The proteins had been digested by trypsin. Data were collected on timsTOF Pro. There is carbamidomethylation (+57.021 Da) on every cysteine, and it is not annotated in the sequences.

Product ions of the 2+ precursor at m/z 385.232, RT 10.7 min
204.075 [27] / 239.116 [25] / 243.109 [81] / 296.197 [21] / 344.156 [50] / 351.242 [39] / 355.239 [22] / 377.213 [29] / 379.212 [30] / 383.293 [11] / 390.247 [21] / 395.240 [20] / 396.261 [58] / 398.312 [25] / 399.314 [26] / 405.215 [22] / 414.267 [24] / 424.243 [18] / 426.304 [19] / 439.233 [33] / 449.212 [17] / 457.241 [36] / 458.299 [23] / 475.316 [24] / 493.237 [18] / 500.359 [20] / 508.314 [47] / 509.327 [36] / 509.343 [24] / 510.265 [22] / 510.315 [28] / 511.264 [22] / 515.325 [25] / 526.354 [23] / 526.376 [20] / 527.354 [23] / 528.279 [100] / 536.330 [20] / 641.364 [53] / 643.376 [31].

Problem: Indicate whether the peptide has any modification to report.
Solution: No, none.

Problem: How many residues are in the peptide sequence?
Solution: Its length is 7 residues.

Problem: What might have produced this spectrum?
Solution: KLALTHS 0.98

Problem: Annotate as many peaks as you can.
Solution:
mz,ion
243.11,y2
296.20,b3-NH3
344.16,y3
398.31,a4
426.30,b4
439.23,y4-H2O
457.24,y4
509.34,b5-H2O
510.27,y5-H2O
527.35,b5
528.28,y5
641.36,y6

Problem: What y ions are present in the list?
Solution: y2, y3, y4, y5 and y6.